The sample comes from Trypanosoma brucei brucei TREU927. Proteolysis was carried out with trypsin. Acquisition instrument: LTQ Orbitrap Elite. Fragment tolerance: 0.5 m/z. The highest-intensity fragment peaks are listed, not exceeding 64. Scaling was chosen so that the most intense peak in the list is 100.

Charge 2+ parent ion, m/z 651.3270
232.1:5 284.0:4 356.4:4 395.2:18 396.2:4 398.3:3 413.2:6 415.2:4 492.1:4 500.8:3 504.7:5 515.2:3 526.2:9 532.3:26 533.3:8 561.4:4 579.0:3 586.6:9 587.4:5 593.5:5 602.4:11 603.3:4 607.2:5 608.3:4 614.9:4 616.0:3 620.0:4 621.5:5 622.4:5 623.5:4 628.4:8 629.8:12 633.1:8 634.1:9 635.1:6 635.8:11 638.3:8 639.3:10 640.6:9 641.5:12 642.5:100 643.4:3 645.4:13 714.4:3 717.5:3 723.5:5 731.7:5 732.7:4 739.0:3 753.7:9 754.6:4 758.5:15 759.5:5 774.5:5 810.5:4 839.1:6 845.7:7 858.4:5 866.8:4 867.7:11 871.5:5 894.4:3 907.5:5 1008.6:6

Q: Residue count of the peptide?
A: 11 residues in total.

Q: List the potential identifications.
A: {"EGDELLLHYGR": "99%"}

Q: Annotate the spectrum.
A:
232.1: y2
395.2: y3
532.3: y4
645.4: y5
758.5: y6
871.5: y7
907.5: b8
515.2: y4-NH3
284.0: b3-H2O
413.2: b4-H2O
526.2: b5-H2O
639.3: b6-H2O
642.5: precursor-H2O++
396.2: y3 isotope
533.3: y4 isotope
759.5: y6 isotope